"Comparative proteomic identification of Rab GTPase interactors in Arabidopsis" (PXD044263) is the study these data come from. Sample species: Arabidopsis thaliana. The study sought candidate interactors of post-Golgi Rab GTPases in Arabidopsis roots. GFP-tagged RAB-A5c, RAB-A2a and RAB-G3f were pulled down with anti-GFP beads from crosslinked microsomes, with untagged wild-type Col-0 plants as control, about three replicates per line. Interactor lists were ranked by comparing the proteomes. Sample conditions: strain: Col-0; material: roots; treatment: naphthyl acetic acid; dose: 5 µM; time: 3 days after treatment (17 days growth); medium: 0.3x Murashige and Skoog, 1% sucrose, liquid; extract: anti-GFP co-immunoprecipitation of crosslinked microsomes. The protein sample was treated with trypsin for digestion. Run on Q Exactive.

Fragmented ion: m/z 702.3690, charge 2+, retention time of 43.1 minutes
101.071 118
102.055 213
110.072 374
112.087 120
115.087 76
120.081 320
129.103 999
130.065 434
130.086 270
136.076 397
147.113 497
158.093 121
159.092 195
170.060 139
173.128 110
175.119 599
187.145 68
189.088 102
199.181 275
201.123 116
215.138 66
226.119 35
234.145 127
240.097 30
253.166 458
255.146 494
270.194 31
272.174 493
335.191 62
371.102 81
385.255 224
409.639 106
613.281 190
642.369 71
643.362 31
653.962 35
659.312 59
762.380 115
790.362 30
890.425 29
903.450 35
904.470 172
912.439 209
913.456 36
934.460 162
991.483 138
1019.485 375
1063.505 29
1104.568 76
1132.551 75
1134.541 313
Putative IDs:
- LRAEYEQELPR - 0.99
Chemical formula: C61H98N18O20
Precursor error: +2.1 ppm
Intensity explained: 47%
Backbone bonds with an ion: 8 of 10
Measured neutral mass: 1402.723 Da
Order not fixed by the main ion series: L1-R2, Y5-E6
Marked peaks:
101.071 118 Imm-Q
102.055 213 Imm-E
110.072 374 unassigned
112.087 120 Imm-R-17
115.087 76 unassigned
120.081 320 unassigned
129.103 999 unassigned
130.065 434 unassigned
130.086 270 unassigned
136.076 397 Imm-Y
147.113 497 unassigned
158.093 121 y1-17
159.092 195 unassigned
170.060 139 unassigned
173.128 110 unassigned
175.119 599 y1
187.145 68 unassigned
189.088 102 unassigned
199.181 275 unassigned
201.123 116 unassigned
215.138 66 unassigned
226.119 35 unassigned
234.145 127 unassigned
240.097 30 unassigned
253.166 458 b2-17
255.146 494 y2-17
270.194 31 b2
272.174 493 y2
335.191 62 unassigned
371.102 81 unassigned
385.255 224 y3
409.639 106 unassigned
613.281 190 unassigned
642.369 71 y5
643.362 31 unassigned
653.962 35 unassigned
659.312 59 unassigned
762.380 115 b6
790.362 30 unassigned
890.425 29 b7
903.450 35 unassigned
904.470 172 unassigned
912.439 209 unassigned
913.456 36 unassigned
934.460 162 y7
991.483 138 a8
1019.485 375 b8
1063.505 29 y8
1104.568 76 a9
1132.551 75 b9
1134.541 313 y9